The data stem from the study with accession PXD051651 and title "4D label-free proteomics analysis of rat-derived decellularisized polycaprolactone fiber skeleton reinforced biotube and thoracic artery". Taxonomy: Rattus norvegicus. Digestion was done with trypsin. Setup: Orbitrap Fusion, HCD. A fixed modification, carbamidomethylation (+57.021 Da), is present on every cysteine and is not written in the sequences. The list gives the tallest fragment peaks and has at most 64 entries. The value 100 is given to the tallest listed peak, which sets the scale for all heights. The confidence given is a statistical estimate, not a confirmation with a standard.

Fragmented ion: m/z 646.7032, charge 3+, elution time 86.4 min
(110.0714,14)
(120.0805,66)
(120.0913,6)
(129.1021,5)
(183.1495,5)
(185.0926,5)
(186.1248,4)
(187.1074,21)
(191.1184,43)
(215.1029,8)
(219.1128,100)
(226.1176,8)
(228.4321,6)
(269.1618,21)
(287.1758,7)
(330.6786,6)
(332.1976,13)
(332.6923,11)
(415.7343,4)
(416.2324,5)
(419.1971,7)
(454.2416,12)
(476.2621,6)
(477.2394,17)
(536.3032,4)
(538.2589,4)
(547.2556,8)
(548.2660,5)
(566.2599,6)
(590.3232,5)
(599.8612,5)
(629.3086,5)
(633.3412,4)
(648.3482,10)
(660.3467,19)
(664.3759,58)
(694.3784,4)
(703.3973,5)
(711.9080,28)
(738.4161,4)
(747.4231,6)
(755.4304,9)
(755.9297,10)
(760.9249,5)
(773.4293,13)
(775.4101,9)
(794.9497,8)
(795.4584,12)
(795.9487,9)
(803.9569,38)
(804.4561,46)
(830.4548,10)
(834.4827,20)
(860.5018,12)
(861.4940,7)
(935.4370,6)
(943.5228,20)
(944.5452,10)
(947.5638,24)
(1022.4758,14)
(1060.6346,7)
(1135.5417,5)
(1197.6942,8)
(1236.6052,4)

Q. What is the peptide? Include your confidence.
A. FALPSPQHILGLPIGQHI
Chance of being right: 0.99
Alternative assignments: n/a

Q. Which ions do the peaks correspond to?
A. 110.0714 -> immonium H, 120.0805 -> immonium F, 185.0926 -> int. PS, 191.1184 -> a2, 219.1128 -> b2, 226.1176 -> int. PQ, 269.1618 -> y2, 332.1976 -> b3, 332.6923 -> y6^2, 454.2416 -> y4, 476.2621 -> int. PQHI, 536.3032 -> y15^3, 660.3467 -> int. PSPQHI, 664.3759 -> y6, 703.3973 -> y13-NH3^2, 711.9080 -> y13^2, 755.4304 -> y14^2, 755.9297 -> y14^2 isotope, 794.9497 -> y15-H2O^2, 795.4584 -> y15-H2O^2 isotope, 803.9569 -> y15^2, 804.4561 -> y15^2 isotope, 834.4827 -> y8, 860.5018 -> y16^2, 947.5638 -> y9, 1060.6346 -> y10, 1197.6942 -> y11